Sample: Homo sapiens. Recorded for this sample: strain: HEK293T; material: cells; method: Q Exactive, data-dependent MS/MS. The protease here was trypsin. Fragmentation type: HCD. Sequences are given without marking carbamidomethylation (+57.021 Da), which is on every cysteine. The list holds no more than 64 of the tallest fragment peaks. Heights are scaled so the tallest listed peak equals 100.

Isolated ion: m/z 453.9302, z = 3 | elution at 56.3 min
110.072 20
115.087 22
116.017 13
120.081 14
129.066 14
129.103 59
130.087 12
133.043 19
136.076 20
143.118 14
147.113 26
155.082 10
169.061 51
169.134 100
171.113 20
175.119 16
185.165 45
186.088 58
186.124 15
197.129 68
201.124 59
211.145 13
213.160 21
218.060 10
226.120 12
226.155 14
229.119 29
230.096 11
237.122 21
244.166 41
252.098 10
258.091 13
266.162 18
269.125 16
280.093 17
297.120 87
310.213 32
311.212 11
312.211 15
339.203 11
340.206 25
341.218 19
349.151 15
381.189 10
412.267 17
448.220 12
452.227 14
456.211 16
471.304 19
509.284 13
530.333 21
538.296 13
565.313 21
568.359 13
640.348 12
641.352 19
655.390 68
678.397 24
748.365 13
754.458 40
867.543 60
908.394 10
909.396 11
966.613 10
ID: [Gln->pyro-Glu]-QGQPVLVSGVHKK [99%]
Modifications: cyclisation to pyroglutamate on the N-terminus; Error: +1.3 ppm; Explained intensity: 34%; Bonds covered: 9 of 12; Species: Homo sapiens; Measured neutral mass: 1358.769 Da; Stretches of unproven order: Q1-G2, G9-V10, H11-K12
Matched peaks: 147.113 y1, 412.267 y3, 568.359 y5, 655.390 y6, 754.458 y7, 867.543 y8, 966.613 y9, 169.061 b2, 297.120 b3, 129.103 y1-H2O, 130.087 y1-NH3, 280.093 b3-NH3, 269.125 a3, 310.213 internal PVL, 381.189 internal SGVH, 110.072 H immonium